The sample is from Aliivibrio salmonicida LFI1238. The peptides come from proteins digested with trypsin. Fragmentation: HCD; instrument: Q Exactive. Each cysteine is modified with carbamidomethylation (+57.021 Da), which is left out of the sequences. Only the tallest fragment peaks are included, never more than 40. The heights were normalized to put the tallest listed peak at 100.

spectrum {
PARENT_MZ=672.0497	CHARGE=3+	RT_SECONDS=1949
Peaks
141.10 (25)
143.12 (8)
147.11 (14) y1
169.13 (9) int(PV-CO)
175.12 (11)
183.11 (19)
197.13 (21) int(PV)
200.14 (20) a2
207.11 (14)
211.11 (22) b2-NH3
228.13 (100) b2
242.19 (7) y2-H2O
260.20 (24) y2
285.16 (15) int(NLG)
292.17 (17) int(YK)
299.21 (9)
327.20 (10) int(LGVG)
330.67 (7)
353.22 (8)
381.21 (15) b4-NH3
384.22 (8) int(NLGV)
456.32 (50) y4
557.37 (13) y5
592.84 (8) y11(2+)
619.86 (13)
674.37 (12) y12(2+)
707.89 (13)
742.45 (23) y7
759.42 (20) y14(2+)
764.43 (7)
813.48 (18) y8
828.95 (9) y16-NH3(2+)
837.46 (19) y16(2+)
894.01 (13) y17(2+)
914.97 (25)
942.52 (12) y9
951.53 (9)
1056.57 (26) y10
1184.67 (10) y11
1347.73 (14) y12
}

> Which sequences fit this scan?
* INLGVGIYKNEAGQTPVLK (almost certain)

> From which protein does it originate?
Aminotransferase (aspC, B6EMI6), residues 32 to 50.

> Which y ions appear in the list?
y1, y2, y4, y5, y7, y8, y9, y10, y11, y12, y14, y16 and y17.